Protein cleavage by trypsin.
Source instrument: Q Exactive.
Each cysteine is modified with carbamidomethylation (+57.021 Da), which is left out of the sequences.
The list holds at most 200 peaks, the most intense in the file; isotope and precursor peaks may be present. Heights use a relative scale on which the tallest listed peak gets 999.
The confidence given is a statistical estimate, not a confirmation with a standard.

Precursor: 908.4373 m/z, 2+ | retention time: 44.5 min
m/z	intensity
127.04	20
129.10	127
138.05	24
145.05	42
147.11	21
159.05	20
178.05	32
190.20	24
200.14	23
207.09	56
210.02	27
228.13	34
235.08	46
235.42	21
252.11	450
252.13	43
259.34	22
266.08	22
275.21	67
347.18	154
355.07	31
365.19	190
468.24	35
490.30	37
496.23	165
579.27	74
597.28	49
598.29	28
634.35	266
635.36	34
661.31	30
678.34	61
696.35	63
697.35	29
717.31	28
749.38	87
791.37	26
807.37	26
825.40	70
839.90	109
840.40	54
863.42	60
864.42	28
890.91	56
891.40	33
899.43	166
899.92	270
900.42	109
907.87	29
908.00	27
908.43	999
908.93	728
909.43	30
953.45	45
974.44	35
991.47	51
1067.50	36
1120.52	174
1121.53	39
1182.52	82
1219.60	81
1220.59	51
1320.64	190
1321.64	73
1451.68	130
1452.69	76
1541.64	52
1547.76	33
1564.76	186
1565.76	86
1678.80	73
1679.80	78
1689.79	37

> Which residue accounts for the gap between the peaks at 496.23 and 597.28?
The match is threonine (T): gap 101.05, residue mass 101.05.

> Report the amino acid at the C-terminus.
Residue: lysine (K).

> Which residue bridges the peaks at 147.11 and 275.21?
Gap 128.10: lysine (K), residue mass 128.09.

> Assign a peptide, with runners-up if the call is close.
HNLMTVEQNN(+0.98)GSSQKK (confidence 0.99)

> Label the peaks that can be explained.
147.11 y1
275.21 y2
490.30 y4
634.35 y6
749.38 y7
863.42 y8
991.47 y9
1120.52 y10
1219.60 y11
1320.64 y12
1451.68 y13
1564.76 y14
1678.80 y15
839.90 y15^2
252.11 b2
365.19 b3
496.23 b4
597.28 b5
696.35 b6
825.40 b7
953.45 b8
1067.50 b9
1182.52 b10
1541.64 b14
129.10 y1-H2O
974.44 y9-NH3
235.08 b2-NH3
347.18 b3-H2O
579.27 b5-H2O
678.34 b6-H2O
807.37 b7-H2O
468.24 a4
899.43 precursor-H2O^2
899.92 precursor-NH3^2
908.43 precursor^2
200.14 NL-CO internal
228.13 NL internal
598.29 b5 isotope
697.35 b6 isotope
840.40 y15^2 isotope
864.42 y8 isotope
900.42 precursor-NH3^2 isotope
908.93 precursor^2 isotope
909.43 precursor^2 2nd isotope
1121.53 y10 isotope
1220.59 y11 isotope
1321.64 y12 isotope
1452.69 y13 isotope
1565.76 y14 isotope
1679.80 y15 isotope

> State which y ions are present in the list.
y1, y2, y4, y6, y7, y8, y9, y10, y11, y12, y13, y14 and y15.

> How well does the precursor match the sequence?
By calculation the m/z is 908.4363, which means an error of +1.1 ppm.

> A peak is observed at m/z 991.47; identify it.
The annotation at m/z 991.47 is y9, which stands for the last 9 residues (QNNGSSQKK), charge 1+.

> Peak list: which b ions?
b2, b3, b4, b5, b6, b7, b8, b9, b10 and b14.